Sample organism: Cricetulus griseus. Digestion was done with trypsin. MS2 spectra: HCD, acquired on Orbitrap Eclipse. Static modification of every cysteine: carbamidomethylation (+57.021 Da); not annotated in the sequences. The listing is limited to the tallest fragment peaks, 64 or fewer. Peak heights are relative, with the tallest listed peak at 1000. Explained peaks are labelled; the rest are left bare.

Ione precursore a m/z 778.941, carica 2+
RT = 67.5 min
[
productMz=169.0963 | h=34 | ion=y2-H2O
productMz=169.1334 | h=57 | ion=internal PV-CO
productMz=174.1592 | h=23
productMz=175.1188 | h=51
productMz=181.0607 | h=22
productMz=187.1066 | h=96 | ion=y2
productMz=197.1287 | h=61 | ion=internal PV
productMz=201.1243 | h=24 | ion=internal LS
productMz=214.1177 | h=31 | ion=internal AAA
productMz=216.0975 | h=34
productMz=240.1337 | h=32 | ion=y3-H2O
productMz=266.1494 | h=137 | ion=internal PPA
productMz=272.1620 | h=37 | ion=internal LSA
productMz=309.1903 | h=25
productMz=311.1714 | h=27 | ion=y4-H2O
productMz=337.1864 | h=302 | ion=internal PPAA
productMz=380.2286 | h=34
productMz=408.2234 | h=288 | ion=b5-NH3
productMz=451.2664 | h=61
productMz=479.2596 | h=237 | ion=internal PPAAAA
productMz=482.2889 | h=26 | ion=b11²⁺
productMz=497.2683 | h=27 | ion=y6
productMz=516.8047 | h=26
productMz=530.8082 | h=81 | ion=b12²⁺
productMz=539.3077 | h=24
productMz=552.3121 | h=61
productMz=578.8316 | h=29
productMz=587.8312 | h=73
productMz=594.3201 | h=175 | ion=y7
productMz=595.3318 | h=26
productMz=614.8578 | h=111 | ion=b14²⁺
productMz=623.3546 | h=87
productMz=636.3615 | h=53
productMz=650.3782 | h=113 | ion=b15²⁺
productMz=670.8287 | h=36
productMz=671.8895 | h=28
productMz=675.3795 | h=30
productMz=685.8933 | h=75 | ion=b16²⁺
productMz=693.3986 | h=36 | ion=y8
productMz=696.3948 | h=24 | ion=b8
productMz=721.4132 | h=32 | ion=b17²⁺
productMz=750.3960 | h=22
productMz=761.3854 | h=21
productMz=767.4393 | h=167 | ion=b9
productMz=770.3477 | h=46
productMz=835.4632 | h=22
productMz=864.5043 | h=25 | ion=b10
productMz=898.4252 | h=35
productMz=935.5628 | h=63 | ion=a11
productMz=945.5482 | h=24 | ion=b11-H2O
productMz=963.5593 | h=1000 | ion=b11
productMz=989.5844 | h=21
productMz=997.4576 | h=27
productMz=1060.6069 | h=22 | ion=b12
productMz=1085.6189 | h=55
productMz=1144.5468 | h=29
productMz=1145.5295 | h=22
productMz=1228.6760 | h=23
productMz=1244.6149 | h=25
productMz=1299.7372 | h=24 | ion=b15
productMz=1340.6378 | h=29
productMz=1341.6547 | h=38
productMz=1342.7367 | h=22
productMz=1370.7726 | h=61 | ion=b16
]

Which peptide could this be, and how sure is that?
KPAAGLSAAPVPPAAAAP
Estimated probability: 99%

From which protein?
Reticulon (Rtn4, A0A9J7J7W4), residues 62 to 79.

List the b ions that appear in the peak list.
b8, b9, b10, b11, b12, b14, b15, b16 and b17.

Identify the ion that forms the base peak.
The ion at m/z 963.5593 is b11, corresponding to the first 11 residues (KPAAGLSAAPV), charge 1+.